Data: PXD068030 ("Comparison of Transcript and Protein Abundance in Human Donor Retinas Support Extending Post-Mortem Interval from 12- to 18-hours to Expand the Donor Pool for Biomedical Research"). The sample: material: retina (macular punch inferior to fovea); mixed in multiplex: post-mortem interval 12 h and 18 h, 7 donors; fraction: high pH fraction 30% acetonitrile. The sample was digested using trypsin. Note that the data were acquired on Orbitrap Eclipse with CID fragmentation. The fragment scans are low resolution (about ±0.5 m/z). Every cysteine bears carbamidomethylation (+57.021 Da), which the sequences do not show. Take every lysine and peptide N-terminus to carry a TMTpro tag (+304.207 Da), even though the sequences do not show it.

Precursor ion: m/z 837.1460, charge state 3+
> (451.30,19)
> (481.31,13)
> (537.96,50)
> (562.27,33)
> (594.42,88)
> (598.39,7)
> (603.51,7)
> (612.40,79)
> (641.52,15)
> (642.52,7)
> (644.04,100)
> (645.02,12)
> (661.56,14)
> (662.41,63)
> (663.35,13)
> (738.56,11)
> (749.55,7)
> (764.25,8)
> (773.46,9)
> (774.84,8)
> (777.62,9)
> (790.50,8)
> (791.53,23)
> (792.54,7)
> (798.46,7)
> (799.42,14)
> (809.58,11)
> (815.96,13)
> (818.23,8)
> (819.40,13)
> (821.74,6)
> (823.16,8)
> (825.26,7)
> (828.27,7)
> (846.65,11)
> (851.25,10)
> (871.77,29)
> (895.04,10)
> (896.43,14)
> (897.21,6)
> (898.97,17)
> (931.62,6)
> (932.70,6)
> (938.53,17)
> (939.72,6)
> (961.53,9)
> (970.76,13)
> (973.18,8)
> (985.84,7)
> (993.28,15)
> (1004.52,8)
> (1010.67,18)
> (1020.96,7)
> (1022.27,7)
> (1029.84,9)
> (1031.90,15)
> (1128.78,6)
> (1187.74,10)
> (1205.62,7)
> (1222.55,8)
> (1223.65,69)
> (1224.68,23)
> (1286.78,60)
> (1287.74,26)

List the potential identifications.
{"LPPGEYILVPSTFEPNK": 0.99}

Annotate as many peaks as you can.
| m/z | ion |
|---|---|
| 451.30 | y1 |
| 662.41 | y3 |
| 791.53 | y4 |
| 938.53 | y5 |
| 1223.65 | y8 |
| 774.84 | y11(2+) |
| 798.46 | b5 |
| 961.53 | b6 |
| 537.96 | b7(2+) |
| 1187.74 | b8 |
| 1286.78 | b9 |
| 644.04 | b9(2+) |
| 973.18 | b15(2+) |
| 773.46 | y4-H2O |
| 1205.62 | y8-H2O |
| 603.51 | y8-H2O(2+) |
| 777.62 | b12-H2O(2+) |
| 1020.96 | b16-H2O(2+) |
| 594.42 | b8(2+) or b3-H2O |
| 612.40 | b3 or y8(2+) |
| 663.35 | y3+i |
| 792.54 | y4+i |
| 939.72 | y5+i |
| 1224.68 | y8+i |
| 1287.74 | b9+i |

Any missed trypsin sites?
Zero.